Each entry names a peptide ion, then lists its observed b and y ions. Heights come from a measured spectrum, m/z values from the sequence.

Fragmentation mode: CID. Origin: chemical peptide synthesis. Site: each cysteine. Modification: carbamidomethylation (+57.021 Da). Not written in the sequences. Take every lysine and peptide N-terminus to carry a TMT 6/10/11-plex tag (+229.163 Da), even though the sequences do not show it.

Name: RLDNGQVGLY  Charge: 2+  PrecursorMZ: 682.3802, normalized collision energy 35
295.165  2 <y2> / 386.271  3 <b1> / 393.227  2 <b5++> / 451.255  2 <y4> / 457.256  25 <b6++> /
499.355  2 <b2> / 506.790  23 <b7++> / 535.301  89 <b8++> / 579.314  1 <y5> / 591.843  100 <b9++> /
614.382  31 <b3> / 728.425  3 <b4> / 750.378  4 <y7> / 785.447  2 <b5> / 913.505  13 <b6> /
1012.574  9 <b7> / 1069.595  12 <b8> / 1182.679  3 <b9>

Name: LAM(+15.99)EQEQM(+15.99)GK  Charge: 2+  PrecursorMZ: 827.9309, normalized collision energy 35
343.254  100 <b1> / 414.291  100 <b2> / 708.391  100 <y4> / 947.471  100 <b6>

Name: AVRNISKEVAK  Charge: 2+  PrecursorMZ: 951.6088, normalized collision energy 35
301.207  3 <b1> / 376.276  53 <y1> / 400.276  3 <b2> / 447.313  20 <y2> / 546.381  60 <y3> /
560.361  25 <y6++> / 614.401  38 <b7++> / 670.420  32 <b4> / 673.924  40 <y8++> / 675.424  18 <y4> /
678.922  90 <b8++> / 728.456  30 <b9++> / 751.975  7 <y9++> / 763.975  100 <b10++> / 783.504  25 <b5> /
801.509  40 <y10++> / 870.536  42 <b6> / 1032.682  10 <y5> / 1119.714  27 <y6> / 1227.794  13 <b7> /
1232.798  37 <y7> / 1346.841  30 <y8> / 1356.836  48 <b8> / 1455.905  30 <b9> / 1502.942  12 <y9> /
1526.942  45 <b10> / 1602.010  3 <y10>

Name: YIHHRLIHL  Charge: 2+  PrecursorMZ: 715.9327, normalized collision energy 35
248.168  2 <y4++> / 269.161  8 <y2> / 382.245  1 <y3> / 393.234  16 <b1> / 394.748  2 <y6++> /
463.278  1 <y7++> / 468.772  7 <b5++> / 495.329  4 <y4> / 506.318  18 <b2> / 519.820  2 <y8++> /
525.314  6 <b6++> / 581.856  21 <b7++> / 643.377  18 <b3> / 650.385  100 <b8++> / 651.430  21 <y5> /
780.435  7 <b4> / 788.489  21 <y6> / 925.548  26 <y7> / 936.537  5 <b5> / 1038.632  13 <y8> /
1049.621  4 <b6> / 1162.705  17 <b7>

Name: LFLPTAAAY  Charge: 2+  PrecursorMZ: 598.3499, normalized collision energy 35
182.081  12 <y1> / 253.118  50 <y2> / 490.323  25 <b2> / 603.407  37 <b3> / 801.507  12 <b5> /
872.544  25 <b6> / 943.581  100 <b7> / 1014.619  37 <b8>

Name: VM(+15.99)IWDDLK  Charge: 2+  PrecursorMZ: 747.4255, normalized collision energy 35
329.239  18 <b1> / 376.276  45 <y1> / 476.274  9 <b2> / 489.360  100 <y2> / 589.358  9 <b3> /
604.387  64 <y3> / 719.414  45 <y4> / 890.464  36 <b5> / 905.493  27 <y5> / 1005.491  82 <b6> /
1018.577  9 <y6> / 1118.575  27 <b7> / 1165.612  18 <y7>